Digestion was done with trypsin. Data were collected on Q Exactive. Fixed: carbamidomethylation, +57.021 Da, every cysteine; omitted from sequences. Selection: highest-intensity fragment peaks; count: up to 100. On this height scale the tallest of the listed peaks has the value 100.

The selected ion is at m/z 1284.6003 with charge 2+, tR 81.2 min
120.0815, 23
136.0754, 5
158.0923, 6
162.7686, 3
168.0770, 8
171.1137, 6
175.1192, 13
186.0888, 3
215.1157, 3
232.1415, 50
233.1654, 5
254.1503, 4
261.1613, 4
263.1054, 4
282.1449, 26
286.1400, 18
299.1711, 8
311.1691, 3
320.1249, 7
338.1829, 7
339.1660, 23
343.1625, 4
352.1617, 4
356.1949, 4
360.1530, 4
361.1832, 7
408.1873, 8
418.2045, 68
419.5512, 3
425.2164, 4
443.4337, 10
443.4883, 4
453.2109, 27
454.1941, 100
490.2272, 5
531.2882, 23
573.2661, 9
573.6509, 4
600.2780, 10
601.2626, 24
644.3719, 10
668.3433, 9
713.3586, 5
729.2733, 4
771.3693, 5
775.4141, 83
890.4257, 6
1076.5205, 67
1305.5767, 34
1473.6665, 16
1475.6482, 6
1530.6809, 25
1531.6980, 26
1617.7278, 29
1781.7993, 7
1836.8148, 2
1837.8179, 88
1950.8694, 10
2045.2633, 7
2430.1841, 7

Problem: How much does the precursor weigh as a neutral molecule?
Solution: The calculation (m/z − 1.00728) × 2 returns 2567.186 Da.

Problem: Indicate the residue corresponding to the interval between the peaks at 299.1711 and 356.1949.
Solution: The difference is 57.0238, which corresponds to glycine (G), residue mass 57.0215.

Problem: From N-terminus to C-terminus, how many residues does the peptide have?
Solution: Its length is 25 residues.

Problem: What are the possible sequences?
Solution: QGLGDFIGYSGPAGGDWDMLIGEGR
Confidence: 0.99
Not ruled out: nothing close

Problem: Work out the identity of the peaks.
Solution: 175.1192 y1 | 232.1415 y2 | 361.1832 y3 | 418.2045 y4 | 531.2882 y5 | 644.3719 y6 | 775.4141 y7 | 1076.5205 y9 | 1305.5767 y12 | 1473.6665 y14 | 1530.6809 y15 | 1617.7278 y16 | 1837.8179 y18 | 186.0888 b2 | 299.1711 b3 | 356.1949 b4 | 215.1157 y2-NH3 | 168.0770 b2-H2O | 282.1449 b3-NH3 | 338.1829 b4-H2O | 339.1660 b4-NH3 | 453.2109 b5-H2O | 454.1941 b5-NH3 | 600.2780 b6-H2O | 601.2626 b6-NH3 | 713.3586 b7-H2O | 771.3693 b8-NH3 | 1475.6482 b16-NH3 | 158.0923 a2 | 171.1137 int. GL | 233.1654 int. FI-CO | 261.1613 int. FI | 286.1400 int. LGD | 320.1249 int. GDF | 343.1625 int. GLGD | 120.0815 F immonium | 136.0754 Y immonium

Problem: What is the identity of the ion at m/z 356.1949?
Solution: That's b4 at m/z 356.1949, in other words the first 4 residues (QGLG), charge 1+.